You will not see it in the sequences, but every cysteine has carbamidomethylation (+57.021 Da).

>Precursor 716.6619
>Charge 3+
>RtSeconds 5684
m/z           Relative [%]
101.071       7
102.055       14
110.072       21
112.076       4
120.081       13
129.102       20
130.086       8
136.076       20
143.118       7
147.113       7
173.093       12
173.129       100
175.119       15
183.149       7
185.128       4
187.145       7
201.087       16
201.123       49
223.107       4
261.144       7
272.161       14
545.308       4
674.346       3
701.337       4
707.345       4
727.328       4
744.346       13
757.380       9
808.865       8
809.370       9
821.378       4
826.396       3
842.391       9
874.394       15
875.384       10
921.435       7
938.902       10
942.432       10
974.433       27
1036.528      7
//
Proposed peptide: SLAEMESSHQQVM[Oxidation]EELQR
Confidence: very high, 99%
Also possible: none close
Modifications: oxidation on M13
Formula: C86H142N26O34S2
Precursor mass error: +0.7 ppm
Bond coverage: 9 of 17
Protein: TRIO and F-actin-binding protein (TRIOBP, Q9H2D6)
Position in protein: 2114-2131
Order not fixed by the main ion series: S1-L2, S7-V12, E15-Q17
Identified fragments:
| m/z | ion |
|---|---|
| 101.071 | immonium Q |
| 102.055 | immonium E |
| 110.072 | immonium H |
| 173.093 | internal AE-CO |
| 173.129 | a2 |
| 175.119 | y1 |
| 185.128 | internal LA |
| 201.087 | internal AE |
| 201.123 | b2 |
| 272.161 | b3 |
| 545.308 | y4 |
| 674.346 | y5 |
| 744.346 | y12++ |
| 757.380 | y6-CH4SO |
| 808.865 | y13++ |
| 809.370 | y13++ isotope |
| 821.378 | y6 |
| 842.391 | y14-CH4SO++ |
| 874.394 | y14++ |
| 938.902 | y15++ |
| 942.432 | y16-CH4SO++ |
| 974.433 | y16++ |

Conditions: Material from Homo sapiens was analysed. Sample conditions: material: formalin-fixed paraffin-embedded tumor tissue; clinical group: diffuse large B-cell lymphoma; mixed: patient tumor and super-SILAC cell line standard; extract: tryptic peptides, strong anion exchange fractionation. Cleavage enzyme: trypsin. Frag. method: HCD.